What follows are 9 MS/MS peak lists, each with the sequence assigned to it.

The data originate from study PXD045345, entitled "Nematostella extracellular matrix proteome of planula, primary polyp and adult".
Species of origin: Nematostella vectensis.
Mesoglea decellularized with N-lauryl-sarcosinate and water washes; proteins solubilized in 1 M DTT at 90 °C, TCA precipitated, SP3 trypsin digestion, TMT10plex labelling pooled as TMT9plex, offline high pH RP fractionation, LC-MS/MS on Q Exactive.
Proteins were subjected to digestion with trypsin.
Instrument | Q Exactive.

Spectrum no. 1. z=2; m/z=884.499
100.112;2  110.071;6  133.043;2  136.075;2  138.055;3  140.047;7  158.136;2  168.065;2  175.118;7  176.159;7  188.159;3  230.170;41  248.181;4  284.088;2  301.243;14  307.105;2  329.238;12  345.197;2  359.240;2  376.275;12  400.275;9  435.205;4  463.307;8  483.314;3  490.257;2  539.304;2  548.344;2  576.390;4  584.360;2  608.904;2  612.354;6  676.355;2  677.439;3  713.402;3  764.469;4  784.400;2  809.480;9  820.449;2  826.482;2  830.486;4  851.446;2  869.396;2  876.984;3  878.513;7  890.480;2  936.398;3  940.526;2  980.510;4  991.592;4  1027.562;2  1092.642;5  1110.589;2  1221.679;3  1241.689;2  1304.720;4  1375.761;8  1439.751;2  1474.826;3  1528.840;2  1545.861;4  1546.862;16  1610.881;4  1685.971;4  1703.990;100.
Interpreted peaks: 230.170 [intact tag] | 301.243 [a1] | 329.238 [b1] | 376.275 [y1] | 400.275 [b2] | 1375.761 [y11-CH4SO] | 463.307 [y2] | 878.513 [y6] | 612.354 [b4-CH4SO] | 1092.642 [y8] | 764.469 [y5] | 576.390 [y3] | 991.592 [y7] | 1304.720 [y10-CH4SO] | 713.402 [b5-CH4SO] | 1221.679 [y9] | 483.314 [b3-CH4SO] | 677.439 [y4] | 826.482 [b6-CH4SO] | 676.355 [b4] | 940.526 [b7-CH4SO] | 890.480 [b6] | 1439.751 [y11] | 1241.689 [b10-CH4SO] | 1027.562 [b8-CH4SO]
Best match: [TMT6plex]-VAM[Oxidation]ETINSTLSK[TMT6plex] (near certain)
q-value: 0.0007 | Protein match: Heat shock 70 kDa protein 12A (NEMVEDRAFT_v1g241559, A7RYG6) | Residues whose order the peaks leave open: none

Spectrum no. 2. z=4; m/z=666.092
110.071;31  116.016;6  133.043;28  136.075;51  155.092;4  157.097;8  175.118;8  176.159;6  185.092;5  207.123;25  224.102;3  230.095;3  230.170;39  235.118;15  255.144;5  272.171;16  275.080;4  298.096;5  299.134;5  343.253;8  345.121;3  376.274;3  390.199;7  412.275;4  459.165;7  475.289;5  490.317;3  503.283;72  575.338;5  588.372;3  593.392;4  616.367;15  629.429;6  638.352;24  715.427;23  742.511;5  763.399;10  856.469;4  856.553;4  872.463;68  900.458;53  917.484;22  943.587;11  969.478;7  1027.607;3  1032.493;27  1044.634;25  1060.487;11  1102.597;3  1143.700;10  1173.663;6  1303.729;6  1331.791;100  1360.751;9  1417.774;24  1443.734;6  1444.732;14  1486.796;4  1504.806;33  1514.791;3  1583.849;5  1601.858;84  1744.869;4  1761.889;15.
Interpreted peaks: 1601.858 [y13] | 503.283 [b2] | 872.463 [a5] | 900.458 [b5] | 136.075 [Imm-Y] | 230.170 [intact tag] | 1504.806 [y12] | 110.071 [Imm-H] | 133.043 [Imm-C(cam)] | 1032.493 [a6] | 1044.634 [y7] | 207.123 [int. PH-CO] | 638.352 [a3] | 1417.774 [y11] | 272.171 [y2] | 235.118 [int. PH] | 1761.889 [y14] | 943.587 [y6] | 1060.487 [b6] | 763.399 [b4] | 1143.700 [y8] | 1360.751 [y10] | 343.253 [b1] | 157.097 [int. PS-CO] | 175.118 [y1] | 459.165 [int. PSGGC[Carbamidomethyl]] | 629.429 [y3] | 1303.729 [y9] | 255.144 [y2-NH3] | 475.289 [a2] | 299.134 [int. PSGG] | 298.096 [int. HC[Carbamidomethyl]] | 185.092 [int. PS] | 1583.849 [y13-H2O] | 742.511 [y4] | 1486.796 [y12-H2O] | 275.080 [int. GGC[Carbamidomethyl]] | 856.553 [y5] | 1744.869 [y14-NH3] | 345.121 [int. C[Carbamidomethyl]PS] | 1027.607 [y7-NH3]
Best match: [TMT6plex]-LC[Carbamidomethyl]YPHC[Carbamidomethyl]PSGGC[Carbamidomethyl]VTSNIK[TMT6plex]PR (near certain)
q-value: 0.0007 | Protein match: Uncharacterized protein (NEMVEDRAFT_v1g211071, A7SEL3) | Residues whose order the peaks leave open: Y3-P4

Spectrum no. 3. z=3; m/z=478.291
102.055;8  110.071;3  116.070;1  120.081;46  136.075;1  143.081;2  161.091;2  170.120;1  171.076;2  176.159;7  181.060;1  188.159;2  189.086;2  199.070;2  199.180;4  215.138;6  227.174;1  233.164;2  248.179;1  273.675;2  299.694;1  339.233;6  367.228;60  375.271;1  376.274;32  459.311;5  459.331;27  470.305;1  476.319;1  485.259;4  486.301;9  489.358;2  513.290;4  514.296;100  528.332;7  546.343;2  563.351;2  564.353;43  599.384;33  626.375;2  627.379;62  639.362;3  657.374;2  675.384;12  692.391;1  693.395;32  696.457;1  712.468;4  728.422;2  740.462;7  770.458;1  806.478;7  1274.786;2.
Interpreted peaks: 514.296 [b2] | 627.379 [b3] | 367.228 [b1] | 120.081 [Imm-F] | 564.353 [y3] | 599.384 [a3] | 693.395 [y4] | 376.274 [y1] | 675.384 [y4-H2O] | 486.301 [a2] | 102.055 [Imm-E] | 740.462 [b4] | 806.478 [y5] | 339.233 [a1] | 459.311 [y2-H2O] | 712.468 [a4] | 199.180 [int. LI-CO] | 110.071 [Imm-H] | 171.076 [int. ST-H2O] | 546.343 [y3-H2O] | 189.086 [int. ST] | 161.091 [int. ST-CO] | 273.675 [y3-H2O^2+] | 227.174 [int. LI]
Best match: [TMT6plex]-HFLIESTK[TMT6plex] (near certain)
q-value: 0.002 | Protein match: SH2 domain-containing protein (NEMVEDRAFT_v1g91231, A7RRM1) | Residues whose order the peaks leave open: S6-T7

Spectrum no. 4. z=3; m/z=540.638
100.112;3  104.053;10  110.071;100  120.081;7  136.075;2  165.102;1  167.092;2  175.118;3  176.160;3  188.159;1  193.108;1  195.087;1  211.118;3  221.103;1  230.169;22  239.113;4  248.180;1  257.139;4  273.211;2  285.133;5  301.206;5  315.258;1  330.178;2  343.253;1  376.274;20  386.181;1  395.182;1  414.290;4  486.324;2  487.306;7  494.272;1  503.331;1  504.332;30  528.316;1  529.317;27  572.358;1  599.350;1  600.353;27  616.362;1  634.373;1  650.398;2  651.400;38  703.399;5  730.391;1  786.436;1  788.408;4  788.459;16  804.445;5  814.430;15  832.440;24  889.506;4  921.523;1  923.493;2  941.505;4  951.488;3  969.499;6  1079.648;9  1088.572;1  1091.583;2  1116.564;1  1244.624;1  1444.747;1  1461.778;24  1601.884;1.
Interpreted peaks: 110.071 [Imm-H] | 651.400 [y3] | 504.332 [y2] | 529.317 [b3] | 600.353 [b4] | 832.440 [b6] | 230.169 [intact tag] | 376.274 [y1] | 788.459 [y4] | 814.430 [b6-H2O] | 104.053 [Imm-M] | 487.306 [y2-NH3] | 120.081 [Imm-F] | 969.499 [b7] | 301.206 [b1] | 285.133 [int. HF] | 804.445 [a6] | 889.506 [y5] | 257.139 [int. HF-CO] | 239.113 [int. TH] | 941.505 [a7] | 414.290 [b2] | 211.118 [int. TH-CO] | 951.488 [b7-H2O] | 486.324 [y2-H2O] | 273.211 [a1] | 1091.583 [y7] | 1116.564 [b8] | 1088.572 [a8] | 572.358 [a4] | 386.181 [int. THF] | 1244.624 [b9] | 221.103 [int. TH-H2O] | 634.373 [y3-NH3]
Best match: [TMT6plex]-ALDAMTHFQK[TMT6plex] (near certain)
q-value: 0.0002 | Protein match: Uncharacterized protein (NEMVEDRAFT_v1g247373, A7STU3) | Residues whose order the peaks leave open: none

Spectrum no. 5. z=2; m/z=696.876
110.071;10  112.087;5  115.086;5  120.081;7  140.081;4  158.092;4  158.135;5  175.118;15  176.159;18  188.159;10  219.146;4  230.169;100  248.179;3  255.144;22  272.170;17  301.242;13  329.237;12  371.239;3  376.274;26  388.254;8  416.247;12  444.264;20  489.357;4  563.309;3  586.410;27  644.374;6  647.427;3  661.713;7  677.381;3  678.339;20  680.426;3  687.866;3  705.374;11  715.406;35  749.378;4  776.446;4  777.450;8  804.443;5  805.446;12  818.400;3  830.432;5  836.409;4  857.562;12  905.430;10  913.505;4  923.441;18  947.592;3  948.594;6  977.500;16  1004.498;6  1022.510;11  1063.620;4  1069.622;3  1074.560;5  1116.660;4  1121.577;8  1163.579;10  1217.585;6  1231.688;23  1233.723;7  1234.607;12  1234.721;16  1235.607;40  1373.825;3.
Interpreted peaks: 230.169 [intact tag] | 715.406 [y7] | 255.144 [y2-NH3] | 678.339 [b3] | 923.441 [b6] | 272.170 [y2] | 977.500 [y9] | 175.118 [y1] | 416.247 [b1] | 1022.510 [b7] | 905.430 [b6-H2O] | 1121.577 [b8] | 388.254 [a1] | 120.081 [Imm-F] | 1004.498 [b7-H2O] | 644.374 [y6] | 830.432 [y8] | 112.087 [Imm-R-NH3] | 158.092 [y1-NH3] | 836.409 [b5] | 749.378 [b4] | 563.309 [b2] | 687.866 [precursor-H2O^2+] | 371.239 [y3] | 818.400 [b5-H2O]
Best match: [TMT6plex]-WFDASSVVPR (near certain)
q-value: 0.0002 | Residues whose order the peaks leave open: none

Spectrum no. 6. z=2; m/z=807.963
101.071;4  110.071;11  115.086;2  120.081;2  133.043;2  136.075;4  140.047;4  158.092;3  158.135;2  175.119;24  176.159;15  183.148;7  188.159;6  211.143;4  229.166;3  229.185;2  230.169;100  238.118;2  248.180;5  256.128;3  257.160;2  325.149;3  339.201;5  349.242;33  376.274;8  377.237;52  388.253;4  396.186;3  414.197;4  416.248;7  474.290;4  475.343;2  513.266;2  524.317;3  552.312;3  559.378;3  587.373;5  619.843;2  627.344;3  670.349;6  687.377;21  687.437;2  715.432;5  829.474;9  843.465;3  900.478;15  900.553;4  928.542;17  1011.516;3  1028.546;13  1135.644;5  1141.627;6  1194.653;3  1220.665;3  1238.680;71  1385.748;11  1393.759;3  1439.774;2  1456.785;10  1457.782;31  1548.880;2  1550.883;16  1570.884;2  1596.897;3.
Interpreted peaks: 230.169 [intact tag] | 1238.680 [y13] | 377.237 [b1] | 349.242 [a1] | 175.119 [y1] | 687.377 [y7] | 928.542 [b7] | 900.478 [y10] | 1028.546 [y11] | 829.474 [b6] | 183.148 [int. PL-CO] | 1141.627 [y12] | 670.349 [y7-NH3] | 715.432 [b4] | 587.373 [b3] | 339.201 [int. PLQ] | 900.553 [a7] | 211.143 [int. PL] | 101.071 [Imm-Q] | 474.290 [b2] | 414.197 [int. PGTSA] | 256.128 [int. PGT] | 158.092 [y1-NH3] | 843.465 [y9] | 1011.516 [y11-NH3] | 1220.665 [y13-H2O] | 559.378 [a3] | 552.312 [int. PLQGGV] | 238.118 [int. PGT-H2O] | 687.437 [a4] | 257.160 [y2-NH3] | 619.843 [y13^2+] | 120.081 [Imm-F] | 513.266 [int. PGTSAV]
Best match: [TMT6plex]-FPLQGGVPGTSAVR (near certain)
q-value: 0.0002 | Protein match: Acyl-CoA dehydrogenase family member 10 (NEMVEDRAFT_v1g102677, A7S305) | Residues whose order the peaks leave open: P8-V13

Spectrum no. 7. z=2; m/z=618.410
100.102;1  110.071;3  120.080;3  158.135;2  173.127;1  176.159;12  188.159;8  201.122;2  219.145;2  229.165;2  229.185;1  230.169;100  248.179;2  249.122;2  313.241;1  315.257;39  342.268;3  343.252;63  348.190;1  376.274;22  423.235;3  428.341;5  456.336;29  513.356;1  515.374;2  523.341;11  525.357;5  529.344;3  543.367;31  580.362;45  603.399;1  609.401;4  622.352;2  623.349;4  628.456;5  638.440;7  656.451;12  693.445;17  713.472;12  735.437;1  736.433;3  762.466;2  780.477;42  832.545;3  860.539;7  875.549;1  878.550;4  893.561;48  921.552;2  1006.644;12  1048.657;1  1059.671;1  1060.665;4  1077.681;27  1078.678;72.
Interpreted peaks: 230.169 [intact tag] | 343.252 [b1] | 893.561 [y6] | 580.362 [y3] | 780.477 [y5] | 315.257 [a1] | 543.367 [b3] | 456.336 [b2] | 376.274 [y1] | 693.445 [y4] | 713.472 [b5] | 656.451 [b4] | 523.341 [y2] | 638.440 [b4-H2O] | 860.539 [b6] | 525.357 [b3-H2O] | 428.341 [a2] | 628.456 [a4] | 609.401 [precursor-H2O^2+] | 832.545 [a6] | 120.080 [Imm-F] | 515.374 [a3] | 201.122 [int. IS] | 762.466 [y5-H2O] | 875.549 [y6-H2O] | 173.127 [int. IS-CO]
Best match: [TMT6plex]-IISIGFK[TMT6plex] (near certain)
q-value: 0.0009 | Protein match: FERM domain-containing protein (NEMVEDRAFT_v1g176215, A7T1E3) | Residues whose order the peaks leave open: none

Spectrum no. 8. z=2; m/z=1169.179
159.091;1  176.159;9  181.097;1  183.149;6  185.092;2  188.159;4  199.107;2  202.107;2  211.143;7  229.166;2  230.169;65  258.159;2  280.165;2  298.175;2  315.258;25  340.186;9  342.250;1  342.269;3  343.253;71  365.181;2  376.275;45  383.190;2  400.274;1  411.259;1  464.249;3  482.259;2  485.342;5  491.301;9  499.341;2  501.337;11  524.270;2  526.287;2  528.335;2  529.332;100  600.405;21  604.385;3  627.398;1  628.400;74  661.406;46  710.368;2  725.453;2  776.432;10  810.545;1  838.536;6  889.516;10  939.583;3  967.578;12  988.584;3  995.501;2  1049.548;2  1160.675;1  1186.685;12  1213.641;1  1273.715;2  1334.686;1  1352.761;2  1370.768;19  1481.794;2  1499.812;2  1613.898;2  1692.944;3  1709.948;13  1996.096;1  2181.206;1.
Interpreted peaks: 529.332 [b2] | 628.400 [b3] | 343.253 [b1] | 230.169 [intact tag] | 661.406 [y4] | 376.275 [y1] | 315.258 [a1] | 600.405 [a3] | 1370.768 [y11] | 1709.948 [y14] | 967.578 [b6] | 1186.685 [y9] | 501.337 [a2] | 776.432 [y5] | 889.516 [y6] | 491.301 [y2] | 340.186 [int. PLE] | 211.143 [int. PL] | 183.149 [int. PL-CO] | 838.536 [b5] | 988.584 [y7] | 604.385 [y3] | 939.583 [a6] | 524.270 [int. PLEPS] | 298.175 [int. PTV] | 526.287 [int. PTVLD] | 280.165 [int. PTV-H2O] | 185.092 [int. PS] | 1273.715 [y10] | 1352.761 [y11-H2O] | 482.259 [int. PSPTV] | 725.453 [b4] | 1499.812 [y12] | 1481.794 [y12-H2O] | 383.190 [int. PSPT] | 199.107 [int. PT] | 810.545 [a5] | 181.097 [int. PT-H2O] | 411.259 [int. PTVL] | 159.091 [Imm-W]
Best match: [TMT6plex]-IWVPLEPSPTVLDGLDK[TMT6plex] (near certain)
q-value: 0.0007 | Protein match: DDB1- and CUL4-associated factor 8 (NEMVEDRAFT_v1g108828, A7S8L6) | Residues whose order the peaks leave open: P9-T10

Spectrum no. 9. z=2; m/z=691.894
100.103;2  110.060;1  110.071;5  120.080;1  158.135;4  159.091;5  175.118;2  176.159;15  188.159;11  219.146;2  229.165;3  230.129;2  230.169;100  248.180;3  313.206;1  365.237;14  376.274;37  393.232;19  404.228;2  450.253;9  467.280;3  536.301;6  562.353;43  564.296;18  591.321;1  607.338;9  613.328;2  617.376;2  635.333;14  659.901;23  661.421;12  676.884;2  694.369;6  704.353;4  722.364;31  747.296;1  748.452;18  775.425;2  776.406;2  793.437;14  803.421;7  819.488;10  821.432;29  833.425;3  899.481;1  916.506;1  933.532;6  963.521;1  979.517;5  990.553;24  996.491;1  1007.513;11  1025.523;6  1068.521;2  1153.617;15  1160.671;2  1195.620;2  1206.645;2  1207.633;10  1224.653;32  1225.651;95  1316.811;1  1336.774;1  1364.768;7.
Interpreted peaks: 230.169 [intact tag] | 562.353 [y2] | 376.274 [y1] | 722.364 [b5] | 821.432 [b6] | 990.553 [y7] | 393.232 [b1] | 564.296 [b3] | 748.452 [y4] | 365.237 [a1] | 635.333 [b4] | 793.437 [a6] | 661.421 [y3] | 1007.513 [b7] | 819.488 [y5] | 607.338 [a4] | 450.253 [b2] | 803.421 [b6-H2O] | 536.301 [a3] | 694.369 [a5] | 933.532 [y6] | 979.517 [a7] | 159.091 [Imm-W] | 704.353 [b5-H2O] | 916.506 [y6-NH3]
Best match: [TMT6plex]-YGNASVWK[TMT6plex] (near certain)
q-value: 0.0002 | Protein match: Serine/threonine-protein phosphatase (NEMVEDRAFT_v1g195622, A7T2Q5) | Residues whose order the peaks leave open: none